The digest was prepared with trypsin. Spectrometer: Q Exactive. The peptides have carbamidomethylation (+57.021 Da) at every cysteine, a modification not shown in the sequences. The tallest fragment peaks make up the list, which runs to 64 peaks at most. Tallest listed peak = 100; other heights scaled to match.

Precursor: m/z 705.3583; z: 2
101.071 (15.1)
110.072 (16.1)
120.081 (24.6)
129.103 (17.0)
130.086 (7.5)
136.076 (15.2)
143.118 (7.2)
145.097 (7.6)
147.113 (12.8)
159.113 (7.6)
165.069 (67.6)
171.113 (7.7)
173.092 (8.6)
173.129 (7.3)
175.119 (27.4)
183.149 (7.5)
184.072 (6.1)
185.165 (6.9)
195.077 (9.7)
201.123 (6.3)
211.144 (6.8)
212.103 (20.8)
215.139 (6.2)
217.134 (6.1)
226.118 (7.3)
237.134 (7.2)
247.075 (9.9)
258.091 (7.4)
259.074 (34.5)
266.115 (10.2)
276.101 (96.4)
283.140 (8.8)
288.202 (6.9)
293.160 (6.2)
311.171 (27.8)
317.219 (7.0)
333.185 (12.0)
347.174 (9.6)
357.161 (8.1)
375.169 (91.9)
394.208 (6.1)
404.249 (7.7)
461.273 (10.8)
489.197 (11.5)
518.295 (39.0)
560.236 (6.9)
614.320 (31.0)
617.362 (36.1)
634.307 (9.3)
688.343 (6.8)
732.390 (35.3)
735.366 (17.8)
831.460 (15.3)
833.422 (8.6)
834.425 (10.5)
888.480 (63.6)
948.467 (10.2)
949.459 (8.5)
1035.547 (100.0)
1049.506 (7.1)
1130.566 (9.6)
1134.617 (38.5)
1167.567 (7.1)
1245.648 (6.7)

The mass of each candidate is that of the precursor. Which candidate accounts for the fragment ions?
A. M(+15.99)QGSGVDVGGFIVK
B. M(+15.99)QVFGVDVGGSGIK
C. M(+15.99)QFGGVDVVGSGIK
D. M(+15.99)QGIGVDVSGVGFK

Result: B, M(+15.99)QVFGVDVGGSGIK. Counting the matched b and y ions gives 3 for A, 13 for B, 7 for C and 3 for D.

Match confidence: confident, 99%
Peak labels: 101.071: imm Q, 120.081: imm F, 129.103: y1-H2O, 130.086: y1-NH3, 143.118: int GI-CO, 147.113: y1, 171.113: int GI, 212.103: b2-CH4SO, 258.091: b2-H2O, 259.074: b2-NH3, 276.101: b2, 311.171: b3-CH4SO, 317.219: y3, 347.174: a3, 357.161: b3-H2O, 375.169: b3, 404.249: y4, 461.273: y5, 518.295: y6, 617.362: y7, 732.390: y8, 831.460: y9, 888.480: y10, 1035.547: y11, 1134.617: y12, 1245.648: y13-NH3